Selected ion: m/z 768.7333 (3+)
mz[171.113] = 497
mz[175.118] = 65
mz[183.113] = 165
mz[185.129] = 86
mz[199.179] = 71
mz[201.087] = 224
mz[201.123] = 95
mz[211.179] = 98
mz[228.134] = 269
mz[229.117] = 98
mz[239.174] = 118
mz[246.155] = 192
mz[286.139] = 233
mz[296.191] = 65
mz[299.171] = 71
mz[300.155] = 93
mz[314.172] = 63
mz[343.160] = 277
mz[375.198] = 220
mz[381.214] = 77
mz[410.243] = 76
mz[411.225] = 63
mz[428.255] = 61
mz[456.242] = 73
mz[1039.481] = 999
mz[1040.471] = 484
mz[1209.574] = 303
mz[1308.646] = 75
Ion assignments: 171.113 is b2, 175.118 is y1, 185.129 is internal LA, 201.087 is internal AE, 201.123 is internal DL-CO, 228.134 is b3, 229.117 is internal DL, 246.155 is y2, 286.139 is internal LGD, 299.171 is internal QVA, 300.155 is internal AEV, 314.172 is internal LAE, 343.160 is b4, 375.198 is y3, 456.242 is b5, 1039.481 is y9, 1209.574 is y11, 1308.646 is y12
Call: GLGDLLAEVQVAVPSHLDDEAR, high
Modifications: none | Precursor mass error: +1.0 ppm | Explained intensity: 75% | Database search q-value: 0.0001 | Precursor neutral mass: 2303.178 Da

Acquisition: The sample analysed here came from Microbacterium sp. LEw-1055. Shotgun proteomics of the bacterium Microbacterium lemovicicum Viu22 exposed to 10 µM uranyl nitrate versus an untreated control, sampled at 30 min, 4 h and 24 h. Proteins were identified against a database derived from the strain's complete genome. Experimental condition: strain: Viu22. Digestion was done with trypsin. Measured on Q Exactive HF.